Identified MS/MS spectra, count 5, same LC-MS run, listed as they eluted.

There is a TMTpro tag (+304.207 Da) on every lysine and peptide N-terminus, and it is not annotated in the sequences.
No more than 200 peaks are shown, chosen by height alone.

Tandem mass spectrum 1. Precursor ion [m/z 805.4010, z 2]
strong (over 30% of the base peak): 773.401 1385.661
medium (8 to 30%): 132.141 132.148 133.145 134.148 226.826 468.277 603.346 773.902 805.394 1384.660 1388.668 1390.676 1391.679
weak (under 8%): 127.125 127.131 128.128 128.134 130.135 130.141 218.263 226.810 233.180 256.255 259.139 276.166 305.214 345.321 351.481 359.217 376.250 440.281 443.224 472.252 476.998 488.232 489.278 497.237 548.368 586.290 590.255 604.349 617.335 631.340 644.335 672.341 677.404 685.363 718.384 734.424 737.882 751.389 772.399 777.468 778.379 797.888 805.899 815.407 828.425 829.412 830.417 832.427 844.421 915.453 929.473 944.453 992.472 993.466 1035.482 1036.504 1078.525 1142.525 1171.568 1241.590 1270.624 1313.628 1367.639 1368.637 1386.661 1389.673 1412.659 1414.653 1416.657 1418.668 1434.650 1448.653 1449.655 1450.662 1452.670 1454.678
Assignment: YYM[+15.9949]NTQNVTR - probable, 90%
Identified fragments: 127.125 [reporter], 127.131 [reporter], 128.128 [reporter], 128.134 [reporter], 130.135 [reporter], 130.141 [reporter], 132.141 [reporter], 132.148 [reporter], 133.145 [reporter], 134.148 [reporter], 259.139 [y2-17], 276.166 [y2], 305.214 [intact tag], 440.281 [a1], 468.277 [b1], 472.252 [y4-17], 489.278 [y4], 603.346 [a2], 604.349 [a2+i], 617.335 [y5], 631.340 [b2], 718.384 [y6], 773.401 [prec-64^2], 773.902 [prec-64^2+i], 778.379 [b3], 815.407 [y7-17], 828.425 [b4-64], 832.427 [y7], 929.473 [b5-64], 1078.525 [y9-64], 1142.525 [y9], 1171.568 [b7-64], 1418.668 [b9-17]

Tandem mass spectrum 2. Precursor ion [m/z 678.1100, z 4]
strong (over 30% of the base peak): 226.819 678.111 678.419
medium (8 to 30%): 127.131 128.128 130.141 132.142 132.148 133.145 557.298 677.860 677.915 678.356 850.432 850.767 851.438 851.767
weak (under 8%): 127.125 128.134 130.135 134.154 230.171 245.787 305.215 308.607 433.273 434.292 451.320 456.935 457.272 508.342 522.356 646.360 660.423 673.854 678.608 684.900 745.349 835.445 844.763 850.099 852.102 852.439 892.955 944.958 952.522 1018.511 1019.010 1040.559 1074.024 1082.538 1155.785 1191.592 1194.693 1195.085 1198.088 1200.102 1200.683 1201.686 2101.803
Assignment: GALQGGHDEGDSREELFKR - probable, 90%
Identified fragments: 127.125 [reporter], 127.131 [reporter], 128.128 [reporter], 128.134 [reporter], 130.135 [reporter], 130.141 [reporter], 132.142 [reporter], 132.148 [reporter], 133.145 [reporter], 134.154 [reporter], 305.215 [intact tag], 433.273 [b2], 434.292 [y4^2], 456.935 [y8^3], 457.272 [y8^3+i], 557.298 [y11^3], 673.854 [prec-17^4], 678.111 [prec^4], 678.356 [prec^4+i], 678.608 [prec^4+2i], 684.900 [y8^2], 835.445 [y11^2], 892.955 [y12^2], 1018.511 [y15^2], 1019.010 [y15^2+i], 1074.024 [y16-17^2], 1082.538 [y16^2]

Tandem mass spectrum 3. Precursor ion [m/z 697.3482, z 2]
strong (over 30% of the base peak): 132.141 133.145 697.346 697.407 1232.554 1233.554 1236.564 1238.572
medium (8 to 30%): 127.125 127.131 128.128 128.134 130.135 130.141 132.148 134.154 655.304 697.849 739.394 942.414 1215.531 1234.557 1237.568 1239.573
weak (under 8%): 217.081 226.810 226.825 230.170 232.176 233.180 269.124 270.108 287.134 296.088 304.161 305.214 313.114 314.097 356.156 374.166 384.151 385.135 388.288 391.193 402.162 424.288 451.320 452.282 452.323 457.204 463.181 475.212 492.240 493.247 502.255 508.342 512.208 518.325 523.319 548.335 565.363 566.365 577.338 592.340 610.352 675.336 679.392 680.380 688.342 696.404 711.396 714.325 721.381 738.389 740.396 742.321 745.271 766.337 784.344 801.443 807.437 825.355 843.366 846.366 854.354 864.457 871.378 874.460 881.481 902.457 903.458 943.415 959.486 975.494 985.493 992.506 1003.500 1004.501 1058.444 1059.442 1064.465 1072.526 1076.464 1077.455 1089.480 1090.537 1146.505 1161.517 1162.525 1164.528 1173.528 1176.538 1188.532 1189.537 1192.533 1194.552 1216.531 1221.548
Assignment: FASEYTSER - secure, 99%
Identified fragments: 127.125 [reporter], 127.131 [reporter], 128.128 [reporter], 128.134 [reporter], 130.135 [reporter], 130.141 [reporter], 132.141 [reporter], 132.148 [reporter], 133.145 [reporter], 134.154 [reporter], 287.134 [y2-17], 304.161 [y2], 305.214 [intact tag], 374.166 [y3-17], 391.193 [y3], 424.288 [a1], 452.282 [b1], 475.212 [y4-17], 492.240 [y4], 493.247 [y4+i], 523.319 [b2], 592.340 [b3-18], 610.352 [b3], 655.304 [y5], 688.342 [prec-18^2], 697.346 [prec^2], 697.849 [prec^2+i], 711.396 [a4], 721.381 [b4-18], 739.394 [b4], 740.396 [b4+i], 766.337 [y6-18], 784.344 [y6], 854.354 [y7-17], 871.378 [y7], 874.460 [a5], 902.457 [b5], 903.458 [b5+i], 942.414 [y8], 943.415 [y8+i], 985.493 [b6-18], 1003.500 [b6], 1004.501 [b6+i], 1072.526 [b7-18], 1090.537 [b7]

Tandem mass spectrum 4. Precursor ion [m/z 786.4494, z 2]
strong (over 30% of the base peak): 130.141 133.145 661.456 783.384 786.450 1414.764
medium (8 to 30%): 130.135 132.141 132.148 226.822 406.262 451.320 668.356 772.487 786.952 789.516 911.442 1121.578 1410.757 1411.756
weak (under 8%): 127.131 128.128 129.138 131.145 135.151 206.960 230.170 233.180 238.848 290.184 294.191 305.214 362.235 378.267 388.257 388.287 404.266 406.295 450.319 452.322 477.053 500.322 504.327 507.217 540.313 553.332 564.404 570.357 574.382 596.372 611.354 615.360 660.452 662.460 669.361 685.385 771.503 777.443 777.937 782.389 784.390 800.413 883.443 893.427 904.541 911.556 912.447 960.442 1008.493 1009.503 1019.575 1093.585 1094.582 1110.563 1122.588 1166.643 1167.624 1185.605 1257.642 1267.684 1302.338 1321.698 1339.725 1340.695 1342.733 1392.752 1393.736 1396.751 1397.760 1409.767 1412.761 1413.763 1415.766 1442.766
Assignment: TFDDQPIK - secure, 99%
Identified fragments: 127.131 [reporter], 128.128 [reporter], 129.138 [reporter], 130.135 [reporter], 130.141 [reporter], 131.145 [reporter], 132.141 [reporter], 132.148 [reporter], 133.145 [reporter], 135.151 [reporter], 305.214 [intact tag], 378.267 [a1], 406.262 [b1], 451.320 [y1], 452.322 [y1+i], 553.332 [b2], 564.404 [y2], 661.456 [y3], 662.460 [y3+i], 668.356 [b3], 669.361 [b3+i], 771.503 [y4-18], 772.487 [y4-17], 777.443 [prec-18^2], 783.384 [b4], 784.390 [b4+i], 786.450 [prec^2], 786.952 [prec^2+i], 789.516 [y4], 883.443 [a5], 893.427 [b5-18], 904.541 [y5], 911.442 [b5], 912.447 [b5+i], 1008.493 [b6], 1009.503 [b6+i], 1019.575 [y6], 1093.585 [a7], 1094.582 [a7+i], 1121.578 [b7], 1122.588 [b7+i], 1166.643 [y7]

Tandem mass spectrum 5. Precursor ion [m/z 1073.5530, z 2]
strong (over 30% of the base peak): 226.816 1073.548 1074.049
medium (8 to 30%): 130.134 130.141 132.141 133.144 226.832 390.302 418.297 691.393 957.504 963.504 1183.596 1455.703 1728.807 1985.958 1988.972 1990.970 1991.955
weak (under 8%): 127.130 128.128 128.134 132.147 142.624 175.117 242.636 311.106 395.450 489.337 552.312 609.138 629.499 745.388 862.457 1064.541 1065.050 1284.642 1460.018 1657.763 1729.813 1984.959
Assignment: LASDGNTPEYLETLYR - secure, 99%
Identified fragments: 127.130 [reporter], 128.128 [reporter], 128.134 [reporter], 130.134 [reporter], 130.141 [reporter], 132.141 [reporter], 132.147 [reporter], 133.144 [reporter], 175.117 [y1], 390.302 [a1], 418.297 [b1], 489.337 [b2], 552.312 [y4], 691.393 [b4], 862.457 [b6], 957.504 [y7], 963.504 [b7], 1064.541 [prec-18^2], 1065.050 [prec-18^2+i], 1073.548 [prec^2], 1074.049 [prec^2+i], 1183.596 [y9], 1284.642 [y10], 1455.703 [y12], 1657.763 [y14], 1728.807 [y15], 1729.813 [y15+i]

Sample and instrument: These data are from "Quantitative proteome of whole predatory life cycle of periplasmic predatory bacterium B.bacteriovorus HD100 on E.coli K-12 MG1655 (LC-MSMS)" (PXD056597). This sample is of Bdellovibrio bacteriovorus HD100 origin. The sample: strain: HD100 and K-12 MG1655; material: cell pellet; genotype: wild type; medium: Ca/HEPES buffer. The protein sample was treated with trypsin for digestion. Recorded on Orbitrap Fusion Lumos.